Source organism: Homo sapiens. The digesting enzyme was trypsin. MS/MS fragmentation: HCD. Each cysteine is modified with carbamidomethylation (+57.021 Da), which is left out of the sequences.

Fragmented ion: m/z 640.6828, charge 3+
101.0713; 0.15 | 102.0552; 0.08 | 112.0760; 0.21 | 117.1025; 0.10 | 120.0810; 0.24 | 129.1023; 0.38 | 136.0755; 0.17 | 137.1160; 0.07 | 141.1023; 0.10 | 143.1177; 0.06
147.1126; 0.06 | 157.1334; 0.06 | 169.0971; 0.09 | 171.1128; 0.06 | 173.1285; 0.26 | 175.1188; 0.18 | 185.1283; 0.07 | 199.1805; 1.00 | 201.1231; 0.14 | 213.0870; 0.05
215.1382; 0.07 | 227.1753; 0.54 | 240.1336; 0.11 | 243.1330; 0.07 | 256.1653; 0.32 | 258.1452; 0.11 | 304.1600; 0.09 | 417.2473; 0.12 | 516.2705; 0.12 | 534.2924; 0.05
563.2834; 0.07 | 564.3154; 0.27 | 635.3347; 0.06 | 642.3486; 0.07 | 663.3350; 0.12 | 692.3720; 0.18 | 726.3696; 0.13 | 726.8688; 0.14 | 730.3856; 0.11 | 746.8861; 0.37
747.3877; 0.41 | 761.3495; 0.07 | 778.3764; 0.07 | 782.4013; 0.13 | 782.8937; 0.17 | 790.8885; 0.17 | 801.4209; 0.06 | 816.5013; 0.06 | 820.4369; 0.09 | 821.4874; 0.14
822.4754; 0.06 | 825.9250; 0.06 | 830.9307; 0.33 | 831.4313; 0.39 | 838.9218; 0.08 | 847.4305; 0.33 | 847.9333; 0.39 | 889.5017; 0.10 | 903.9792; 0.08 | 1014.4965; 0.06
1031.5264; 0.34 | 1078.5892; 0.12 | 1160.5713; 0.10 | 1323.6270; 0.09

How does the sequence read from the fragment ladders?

The precursor at m/z 640.6828, charge 3+, has a neutral mass of 1919.027 Da.

y ladder as read from the C-terminus, with water plus a proton (19.018) as the base:
y1 175.1188: +156.1010 = R
y2 304.1600: +129.0412 = E
y3 417.2473: +113.0873 = L/I
y4 564.3154: +147.0681 = F
y5 692.3720: +128.0566 = Q
y6 820.4369: +128.0649 = Q
y8 1031.5264: +211.0895 = a gap that could be N + P
y9 1160.5713: +129.0449 = E
y10 1323.6270: +163.0557 = Y
Difference between MH+ and the last y ion: 596.41 = an unresolved gap

b series, read from the N-terminus, starting from a proton (1.007):
b2 227.1753: +226.1680 = tentatively L/I + L/I
b 889.5017: +662.3264 = an unresolved gap

From b 227.1753, y 1323.6270 and the neutral mass: 370.24 = an unresolved gap

That gives <226.1680><370.24>YE<211.0895>QQFLER; these steps do not settle the rest. I and L are not distinguished.

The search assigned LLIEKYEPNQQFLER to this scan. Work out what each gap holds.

LL accounts for the 226.1680 gap (calc. 226.168).
IEK accounts for the 370.24 gap (calc. 370.222).
PN accounts for the 211.0895 gap (calc. 211.096).
Whole peptide: calculated 1919.015 Da, measured 1919.027.

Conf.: 99%
Peak annotations: 175.12 = y1 | 304.16 = y2 | 417.25 = y3 | 564.32 = y4 | 692.37 = y5 | 820.44 = y6 | 1031.53 = y8 | 516.27 = y8²⁺ | 1160.57 = y9 | 1323.63 = y10 | 726.37 = y11²⁺ | 790.89 = y12²⁺ | 847.43 = y13²⁺ | 903.98 = y14²⁺ | 227.18 = b2 | 889.50 = b7 | 1014.50 = y8-NH3 | 838.92 = y13-NH3²⁺ | 199.18 = a2 | 215.14 = internal IE-CO | 240.13 = internal EK-H2O | 243.13 = internal IE | 258.15 = internal EK | 534.29 = internal IEKY | 101.07 = imm. Q | 102.06 = imm. E | 120.08 = imm. F | 136.08 = imm. Y | 726.87 = y11²⁺ M+1 | 847.93 = y13²⁺ M+1